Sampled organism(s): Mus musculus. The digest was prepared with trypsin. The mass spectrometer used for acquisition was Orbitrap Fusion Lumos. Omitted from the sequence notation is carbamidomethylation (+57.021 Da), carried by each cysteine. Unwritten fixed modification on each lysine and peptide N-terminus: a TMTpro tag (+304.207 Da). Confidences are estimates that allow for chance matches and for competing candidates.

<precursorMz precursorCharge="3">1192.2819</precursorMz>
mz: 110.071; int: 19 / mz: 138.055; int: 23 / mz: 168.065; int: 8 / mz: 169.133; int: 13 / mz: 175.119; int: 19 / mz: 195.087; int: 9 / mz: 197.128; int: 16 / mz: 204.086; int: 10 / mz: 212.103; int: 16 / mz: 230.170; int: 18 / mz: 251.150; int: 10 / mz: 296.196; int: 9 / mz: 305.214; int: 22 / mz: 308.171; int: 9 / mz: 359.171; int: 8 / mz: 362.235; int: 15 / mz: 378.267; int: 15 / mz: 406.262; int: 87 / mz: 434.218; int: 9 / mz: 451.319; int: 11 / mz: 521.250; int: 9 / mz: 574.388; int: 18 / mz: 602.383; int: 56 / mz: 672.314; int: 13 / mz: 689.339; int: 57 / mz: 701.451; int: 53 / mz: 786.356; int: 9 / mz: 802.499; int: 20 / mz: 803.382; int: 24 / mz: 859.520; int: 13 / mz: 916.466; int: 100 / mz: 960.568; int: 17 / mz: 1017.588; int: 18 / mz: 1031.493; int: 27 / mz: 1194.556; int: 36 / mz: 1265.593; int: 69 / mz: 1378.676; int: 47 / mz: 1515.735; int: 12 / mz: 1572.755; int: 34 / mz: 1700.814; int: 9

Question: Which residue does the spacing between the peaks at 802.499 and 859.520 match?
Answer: The match is glycine (G): gap 57.021, residue mass 57.021.

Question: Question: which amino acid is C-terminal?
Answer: It is arginine (R).

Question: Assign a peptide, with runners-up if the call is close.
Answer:
#1 TPVVTGTGPNFSLGELQGHLAYDLNPASAGMR [high]

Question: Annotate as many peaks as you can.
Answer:
916.466 y9+
406.262 b1+
1265.593 y12+
689.339 y7+
602.383 b3+
701.451 b4+
1378.676 y13+
1194.556 y11+
1572.755 y15+
1031.493 y10+
803.382 y8+
305.214 intact tag
802.499 b5+
175.119 y1+
110.071 H immonium
574.388 a3+
1017.588 b8+
960.568 b7+
197.128 int(PV)
212.103 int(PN)
378.267 a1+
169.133 int(PV-CO)
672.314 y7-NH3+
859.520 b6+
1515.735 y14+
251.150 int(HL)
521.250 y5+
434.218 y4+
786.356 y8-NH3+
195.087 int(GH)
1700.814 y16+
296.196 int(PVV)
308.171 int(GHL)
359.171 int(PNF)